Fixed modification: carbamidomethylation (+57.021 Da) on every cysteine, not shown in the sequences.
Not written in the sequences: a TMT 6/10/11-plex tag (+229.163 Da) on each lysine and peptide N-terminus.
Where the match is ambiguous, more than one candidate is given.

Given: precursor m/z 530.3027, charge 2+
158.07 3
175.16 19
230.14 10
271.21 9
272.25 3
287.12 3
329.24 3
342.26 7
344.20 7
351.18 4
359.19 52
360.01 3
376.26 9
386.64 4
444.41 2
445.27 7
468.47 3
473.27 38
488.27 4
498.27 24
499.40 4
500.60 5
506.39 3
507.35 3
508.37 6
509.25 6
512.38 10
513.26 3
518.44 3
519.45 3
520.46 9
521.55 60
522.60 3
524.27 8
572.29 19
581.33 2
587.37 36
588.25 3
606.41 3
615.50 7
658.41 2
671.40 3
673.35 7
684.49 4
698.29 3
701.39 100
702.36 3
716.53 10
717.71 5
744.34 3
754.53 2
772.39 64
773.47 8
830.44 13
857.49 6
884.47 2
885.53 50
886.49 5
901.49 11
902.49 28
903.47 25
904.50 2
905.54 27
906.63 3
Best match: NEVEALR
Estimated confidence: 0.99
Other candidates: none close
Mods: only the fixed ones
Calculated mass: 1058.5923 Da
Error: -1.4 ppm
Intensity explained: 66%
Bond coverage: 6 of 6
Taxon: Homo sapiens
Neutral mass: 1058.591 Da
Explained peaks: 158.07 y1-NH3, 175.16 y1, 271.21 y2-NH3, 342.26 y3-NH3, 344.20 b1, 359.19 y3, 360.01 y3 iso1, 445.27 a2, 473.27 b2, 488.27 y4, 521.55 precursor-H2O++, 572.29 b3, 587.37 y5, 588.25 y5 iso1, 673.35 a4, 701.39 b4, 702.36 b4 iso1, 716.53 y6, 717.71 y6 iso1, 772.39 b5, 773.47 b5 iso1, 857.49 a6, 885.53 b6, 886.49 b6 iso1

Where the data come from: The origin of the sample is Homo sapiens. Conditions of this sample: fraction: 5. The digesting enzyme was trypsin. Fragmentation by CID; spectra measured on Orbitrap Fusion Lumos. Expect fragment mass errors of up to 0.5 m/z.